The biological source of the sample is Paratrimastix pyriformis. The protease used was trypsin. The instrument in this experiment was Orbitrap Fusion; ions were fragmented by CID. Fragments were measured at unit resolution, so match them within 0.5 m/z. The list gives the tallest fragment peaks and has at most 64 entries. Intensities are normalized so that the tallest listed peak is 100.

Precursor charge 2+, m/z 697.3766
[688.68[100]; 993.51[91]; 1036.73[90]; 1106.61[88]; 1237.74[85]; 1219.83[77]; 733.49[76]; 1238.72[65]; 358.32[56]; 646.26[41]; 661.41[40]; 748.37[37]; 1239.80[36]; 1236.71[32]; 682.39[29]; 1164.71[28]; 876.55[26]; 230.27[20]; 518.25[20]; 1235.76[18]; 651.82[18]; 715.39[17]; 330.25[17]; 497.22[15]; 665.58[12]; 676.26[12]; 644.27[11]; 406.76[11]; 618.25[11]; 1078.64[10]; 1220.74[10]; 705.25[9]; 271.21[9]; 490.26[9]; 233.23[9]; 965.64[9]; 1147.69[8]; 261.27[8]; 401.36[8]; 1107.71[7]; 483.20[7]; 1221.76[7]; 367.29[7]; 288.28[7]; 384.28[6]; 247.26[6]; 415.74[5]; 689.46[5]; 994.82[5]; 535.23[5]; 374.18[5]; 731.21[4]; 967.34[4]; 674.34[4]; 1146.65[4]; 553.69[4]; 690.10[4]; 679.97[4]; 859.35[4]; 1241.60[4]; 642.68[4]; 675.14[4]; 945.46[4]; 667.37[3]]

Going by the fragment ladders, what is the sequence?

Precursor: m/z 697.3766; charge: 2+; neutral mass: 1392.739 Da.

In the y series, reading runs from the C-terminus and begins at water plus a proton (19.018):
y2 288.28: +269.26 = tentatively L/I + R, order unknown
y3 401.36: +113.08 = L/I
y5 661.41: +260.05 = tentatively E + M, or F + L/I, or L/I + M(+15.99), or P + Y, order unknown
y6 748.37: +86.96 = S
y7 876.55: +128.18 = Q
y8 1036.73: +160.18 = C(+57.02)
Last y ion to MH+: 357.02 = Q with the terminal +229.16

b series read N-terminus first; origin at a proton (1.007):
b1 358.32: +357.31 = Q with the terminal +229.16
b2 518.25: +159.93 = C(+57.02)
b3 646.26: +128.01 = Q
b4 733.49: +87.23 = S
b6 993.51: +260.02 = tentatively E + M, or F + L/I, or L/I + M(+15.99), or P + Y, order unknown
b7 1106.61: +113.10 = L/I
b8 1219.83: +113.22 = L/I
How far from the last b ion to MH+ minus water? 155.91 = R

Partial sequence: (tmt)-QC(cam)QS[gap 260.02]LLR. Read L as L or I.

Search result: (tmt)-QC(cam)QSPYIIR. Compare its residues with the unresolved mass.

260.02 Da is PY, whose residues add up to 260.116.
Peptide mass: 1392.739 Da (calculated).

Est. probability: 99%
Matched peaks: 288.28 [y2], 401.36 [y3], 661.41 [y5], 748.37 [y6], 876.55 [y7], 1036.73 [y8], 358.32 [b1], 518.25 [b2], 646.26 [b3], 733.49 [b4], 993.51 [b6], 1106.61 [b7], 1219.83 [b8], 271.21 [y2-NH3], 384.28 [y3-NH3], 715.39 [b4-H2O], 330.25 [a1], 490.26 [a2], 618.25 [a3], 1078.64 [a7], 688.68 [p-H2O++], 1107.71 [b7 isotope], 1220.74 [b8 isotope]